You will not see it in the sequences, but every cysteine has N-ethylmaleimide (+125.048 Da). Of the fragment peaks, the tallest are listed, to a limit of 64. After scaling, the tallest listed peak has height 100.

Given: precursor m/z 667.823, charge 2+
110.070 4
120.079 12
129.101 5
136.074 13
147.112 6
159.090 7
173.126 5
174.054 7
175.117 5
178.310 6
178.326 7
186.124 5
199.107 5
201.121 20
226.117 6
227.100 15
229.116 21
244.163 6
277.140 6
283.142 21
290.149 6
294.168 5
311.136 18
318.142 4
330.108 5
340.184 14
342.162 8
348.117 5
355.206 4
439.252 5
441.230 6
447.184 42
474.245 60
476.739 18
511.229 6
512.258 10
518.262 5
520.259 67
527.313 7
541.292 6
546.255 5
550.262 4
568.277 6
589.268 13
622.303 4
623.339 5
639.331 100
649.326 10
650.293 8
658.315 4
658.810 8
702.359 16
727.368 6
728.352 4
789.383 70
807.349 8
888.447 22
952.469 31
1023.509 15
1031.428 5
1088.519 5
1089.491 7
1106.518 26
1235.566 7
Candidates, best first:
* VEW[+31.9898]VSIDPAMR - 90%
Modifications: dioxidation on W3
Molecular formula: C58H91N15O19S
Share of listed intensity explained: 39%
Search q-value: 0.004
Measured neutral mass: 1333.631 Da
Assigned peaks: 159.09 is immonium W, 175.12 is y1, 201.12 is a2, 229.12 is b2, 447.18 is b3, 474.25 is y4, 546.26 is b4, 589.27 is y5, 658.81 is precursor-H2O++, 702.36 is y6, 728.35 is b6-H2O, 789.38 is y7, 888.45 is y8, 1088.52 is y9-H2O, 1089.49 is y9-NH3, 1106.52 is y9, 1235.57 is y10

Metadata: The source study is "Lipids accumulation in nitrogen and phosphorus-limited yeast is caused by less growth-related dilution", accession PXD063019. Organisms in this study: Yarrowia lipolytica and Rhodotorula toruloides. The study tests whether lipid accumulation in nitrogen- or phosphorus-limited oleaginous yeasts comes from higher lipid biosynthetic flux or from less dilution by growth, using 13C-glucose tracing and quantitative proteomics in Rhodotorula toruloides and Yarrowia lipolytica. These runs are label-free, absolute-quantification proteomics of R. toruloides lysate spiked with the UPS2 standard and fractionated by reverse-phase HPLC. The sample: strain: IFO0880; material: cells; method: label-free data-dependent acquisition, Orbitrap Fusion Lumos. The protease here was trypsin. Peptide fragmentation: HCD.